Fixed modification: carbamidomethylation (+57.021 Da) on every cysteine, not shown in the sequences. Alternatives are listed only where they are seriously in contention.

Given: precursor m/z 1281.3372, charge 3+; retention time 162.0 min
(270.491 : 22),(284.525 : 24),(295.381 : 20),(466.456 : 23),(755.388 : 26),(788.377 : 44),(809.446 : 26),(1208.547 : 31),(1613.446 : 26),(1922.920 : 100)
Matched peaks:
788.377	y6
1208.547	y9 +PWH
1922.920	y15
809.446	b8
Peptide call: VPISGQQVVEIFDPVVVIPEELVFPWHPQMEQR
Posterior probability: 0.60
Runners-up: something unlisted 0.40
Neutral mass: 3840.990 Da

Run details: Biological source: Nematostella vectensis. Protein digestion was performed with trypsin. Which instrument and fragmentation? Q Exactive and HCD.